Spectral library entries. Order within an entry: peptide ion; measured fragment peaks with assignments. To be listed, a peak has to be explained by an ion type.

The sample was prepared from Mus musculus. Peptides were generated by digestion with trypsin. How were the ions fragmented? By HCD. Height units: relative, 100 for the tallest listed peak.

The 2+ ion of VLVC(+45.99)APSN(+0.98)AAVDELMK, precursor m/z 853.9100
> 147.1128 [16] [y(1)]
> 185.1648 [53] [a(2)]
> 213.1598 [100] [b(2)]
> 278.1537 [5] [y(2)]
> 312.2277 [31] [b(3)]
> 320.1097 [35] [int VC(+45.99)A]
> 362.1566 [7] [int LVC(+45.99)]
> 371.1547 [6] [int APSN(+0.98)]
> 433.1928 [30] [int LVC(+45.99)A]
> 520.2826 [6] [y(4)]
> 588.2825 [27] [y(11) 2+]
> 635.3057 [18] [y(5)]
> 734.3814 [5] [y(6)]
> 805.4132 [18] [y(7)]
> 876.4475 [27] [y(8)]
> 991.4793 [21] [y(9)]
> 1078.5094 [8] [y(10)]
> 1158.5488 [6] [y(11)-NH3]
> 1175.5569 [85] [y(11)]
> 1246.6014 [5] [y(12)]
Chance of being right: 0.99